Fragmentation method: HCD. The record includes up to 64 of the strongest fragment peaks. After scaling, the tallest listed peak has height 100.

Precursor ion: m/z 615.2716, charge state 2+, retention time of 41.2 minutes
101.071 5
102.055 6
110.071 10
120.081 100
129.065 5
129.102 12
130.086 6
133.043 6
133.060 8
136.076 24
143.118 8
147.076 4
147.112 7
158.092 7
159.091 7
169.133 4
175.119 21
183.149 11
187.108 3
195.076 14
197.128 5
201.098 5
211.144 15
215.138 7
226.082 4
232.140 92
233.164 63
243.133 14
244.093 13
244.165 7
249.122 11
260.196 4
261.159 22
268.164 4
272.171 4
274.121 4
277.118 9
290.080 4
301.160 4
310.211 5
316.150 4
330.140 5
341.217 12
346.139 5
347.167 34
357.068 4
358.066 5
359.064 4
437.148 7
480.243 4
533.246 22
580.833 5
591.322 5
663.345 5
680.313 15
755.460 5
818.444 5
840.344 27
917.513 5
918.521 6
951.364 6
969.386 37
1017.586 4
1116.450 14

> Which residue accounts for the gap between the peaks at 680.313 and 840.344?
The observed gap, 160.031, agrees with the residue mass of cysteine (C) with carbamidomethylation, 160.031.

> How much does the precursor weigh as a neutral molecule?
M = (m/z − 1.00728) × 2 = 1228.529 Da.

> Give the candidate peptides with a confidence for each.
IFEC[Carbamidomethyl]FWN[Deamidated]GR
Est. probability: 99%
Lower-ranked matches: none found

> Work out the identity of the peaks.
102.06 -> immonium E, 120.08 -> immonium F, 133.04 -> immonium C(cam), 158.09 -> y1-17, 159.09 -> immonium W, 175.12 -> y1, 232.14 -> y2, 233.16 -> a2, 249.12 -> internal-FE-28, 261.16 -> b2, 277.12 -> internal-FE, 290.08 -> internal-EC[Carbamidomethyl], 330.14 -> y3-17, 347.17 -> y3, 437.15 -> internal-FEC[Carbamidomethyl], 533.25 -> y4, 680.31 -> y5, 840.34 -> y6, 969.39 -> y7, 1116.45 -> y8

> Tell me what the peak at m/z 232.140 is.
The peak at m/z 232.140 is the ion y2, which here means the last 2 residues (GR), charge 1+.